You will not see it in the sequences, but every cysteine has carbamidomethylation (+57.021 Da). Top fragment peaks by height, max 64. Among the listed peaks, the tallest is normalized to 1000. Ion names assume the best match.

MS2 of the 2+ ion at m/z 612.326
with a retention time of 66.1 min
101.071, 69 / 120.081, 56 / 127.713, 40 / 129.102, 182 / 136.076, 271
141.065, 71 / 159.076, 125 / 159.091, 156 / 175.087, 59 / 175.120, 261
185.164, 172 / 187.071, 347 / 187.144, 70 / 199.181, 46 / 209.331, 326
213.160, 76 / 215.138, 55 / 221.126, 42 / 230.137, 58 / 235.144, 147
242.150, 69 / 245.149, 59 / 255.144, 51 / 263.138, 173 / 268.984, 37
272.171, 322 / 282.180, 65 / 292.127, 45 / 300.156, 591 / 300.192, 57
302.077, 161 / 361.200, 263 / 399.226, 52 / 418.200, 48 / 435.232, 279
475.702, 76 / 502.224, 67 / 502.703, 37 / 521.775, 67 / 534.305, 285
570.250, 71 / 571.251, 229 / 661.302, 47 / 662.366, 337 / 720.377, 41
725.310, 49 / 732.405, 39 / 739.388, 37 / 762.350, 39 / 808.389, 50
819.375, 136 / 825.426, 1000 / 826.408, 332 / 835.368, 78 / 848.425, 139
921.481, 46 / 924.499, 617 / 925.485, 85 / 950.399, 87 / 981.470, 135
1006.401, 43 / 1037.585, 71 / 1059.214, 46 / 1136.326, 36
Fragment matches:
- y6, 825.426
- y7, 924.499
- b3, 300.156
- b2, 187.071
- y5, 662.366
- y2, 272.171
- y4, 534.305
- y3, 435.232
- Imm-Y, 136.076
- y1, 175.120
- int(VY), 263.138
- int(IV-CO), 185.164
- int(VY-CO), 235.144
- a2, 159.076
- int(IV), 213.160
- y8, 1037.585
- Imm-Q, 101.071
- b4, 399.226
- y2-NH3, 255.144
- y6-NH3, 808.389
- int(YQ), 292.127
What it could be:
1. GEIVYQVYPR, 99%
PTMs: none; Explained intensity: 58%; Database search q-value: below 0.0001; Observed mass: 1222.637 Da

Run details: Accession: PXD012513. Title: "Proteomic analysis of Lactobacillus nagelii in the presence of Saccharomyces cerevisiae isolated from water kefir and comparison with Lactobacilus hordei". Experimental condition: organism: Liquorilactobacillus hordei; strain: TMW 1.1822; material: whole culture cells; treatment: none (single culture); time: 10 hour; medium: water kefir medium. Proteins were cut into peptides with trypsin. Recorded with HCD fragmentation (instrument: Q Exactive HF).